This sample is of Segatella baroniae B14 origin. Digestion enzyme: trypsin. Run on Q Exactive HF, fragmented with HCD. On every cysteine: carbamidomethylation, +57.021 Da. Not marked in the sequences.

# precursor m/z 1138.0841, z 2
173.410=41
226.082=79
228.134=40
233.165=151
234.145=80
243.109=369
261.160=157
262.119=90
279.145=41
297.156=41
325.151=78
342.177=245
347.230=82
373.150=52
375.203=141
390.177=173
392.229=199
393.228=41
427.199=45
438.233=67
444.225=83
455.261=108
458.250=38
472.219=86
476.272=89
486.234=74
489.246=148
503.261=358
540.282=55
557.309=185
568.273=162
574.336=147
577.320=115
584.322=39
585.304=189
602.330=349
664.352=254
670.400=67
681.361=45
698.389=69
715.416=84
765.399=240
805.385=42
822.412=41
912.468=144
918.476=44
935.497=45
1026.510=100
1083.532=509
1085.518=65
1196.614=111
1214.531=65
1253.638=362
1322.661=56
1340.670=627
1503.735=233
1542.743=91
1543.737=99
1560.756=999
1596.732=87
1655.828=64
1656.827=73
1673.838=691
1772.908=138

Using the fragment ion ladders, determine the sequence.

The neutral mass calculated from the precursor m/z 1138.0841 and charge 2+ is 2274.154 Da.

Stepping through the y ions from the C-terminus, beginning from water plus a proton (19.018):
y2 234.145: +215.127 = a gap consistent with K + S
y3 347.230: +113.085 = L/I
y4 476.272: +129.042 = E
y5 577.320: +101.048 = T
y6 664.352: +87.032 = S
y7 765.399: +101.047 = T
y8 912.468: +147.069 = F
y9 1026.510: +114.042 = N
y10 1083.532: +57.022 = G
y11 1196.614: +113.082 = L/I
y12 1253.638: +57.024 = G
y13 1340.670: +87.032 = S
y14 1503.735: +163.065 = Y
y15 1560.756: +57.021 = G
y16 1673.838: +113.082 = L/I
y17 1772.908: +99.070 = V
How far from the last y ion to MH+? 502.25 = a gap (residues unknown)

From the N-terminus, the b series, with one proton (1.007) as its origin:
b2 261.160: +260.153 = a gap consistent with F + L/I
b3 375.203: +114.043 = N
b4 503.261: +128.058 = Q
b5 602.330: +99.069 = V
b6 715.416: +113.086 = L/I
b8 935.497: +220.081 = a gap consistent with G + Y

Sequence with mass gaps: <260.153>NQVLGYSGLGNFTSTEL<215.127>. L stands for leucine or isoleucine, which have the same mass.

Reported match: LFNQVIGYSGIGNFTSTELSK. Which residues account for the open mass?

LF weighs 260.152, for the gap of 260.153.
SK weighs 215.127, for the gap of 215.127.
The peptide's calculated mass is 2274.153 Da.

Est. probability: 0.99
Fragment matches: y2 at 234.145, y3 at 347.230, y4 at 476.272, y5 at 577.320, y6 at 664.352, y7 at 765.399, y8 at 912.468, y9 at 1026.510, y10 at 1083.532, y11 at 1196.614, y12 at 1253.638, y13 at 1340.670, y14 at 1503.735, y15 at 1560.756, y16 at 1673.838, y17 at 1772.908, b2 at 261.160, b3 at 375.203, b4 at 503.261, b5 at 602.330, b6 at 715.416, b8 at 935.497, y13-18 at 1322.661, y15-18 at 1542.743, y15-17 at 1543.737, y16-18 at 1655.828, b4-17 at 486.234, b5-18 at 584.322, b5-17 at 585.304, b6-17 at 698.389, b8-17 at 918.476, a2 at 233.165, a5 at 574.336, internal QV at 228.134, internal NQ at 243.109, internal FN at 262.119, internal NQV at 342.177, internal FNQ at 390.177, internal NQVI at 455.261, internal FNQV at 489.246, y16-18 iso1 at 1656.827